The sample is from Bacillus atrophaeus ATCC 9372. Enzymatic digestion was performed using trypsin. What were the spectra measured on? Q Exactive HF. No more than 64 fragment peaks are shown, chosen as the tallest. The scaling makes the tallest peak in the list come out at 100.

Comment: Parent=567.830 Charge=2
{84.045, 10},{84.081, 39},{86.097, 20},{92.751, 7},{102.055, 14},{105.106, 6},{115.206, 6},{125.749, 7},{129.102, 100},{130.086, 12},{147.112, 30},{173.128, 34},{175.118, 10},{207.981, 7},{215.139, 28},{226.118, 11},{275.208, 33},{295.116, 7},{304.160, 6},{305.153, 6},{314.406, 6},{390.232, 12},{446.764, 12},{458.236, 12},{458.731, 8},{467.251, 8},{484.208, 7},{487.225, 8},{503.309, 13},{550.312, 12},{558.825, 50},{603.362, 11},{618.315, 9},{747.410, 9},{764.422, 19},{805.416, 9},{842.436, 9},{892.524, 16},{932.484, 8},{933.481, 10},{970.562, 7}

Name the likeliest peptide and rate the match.
EIKNFIDKK [0.99]

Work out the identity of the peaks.
84.045,Imm-E-18
84.081,Imm-K-17
86.097,Imm-L/I
102.055,a(1)
129.102,y(1)-18
130.086,y(1)-17
147.112,y(1)
215.139,a(2)
275.208,y(2)
390.232,y(3)
446.764,y(7)^2
503.309,y(4)
558.825,prec-18^2
747.410,y(6)-17
764.422,y(6)
842.436,b(7)-18
892.524,y(7)

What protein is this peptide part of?
Lipoprotein (BATR1942_14285, A0ABN3ZES5), residues 254 to 262.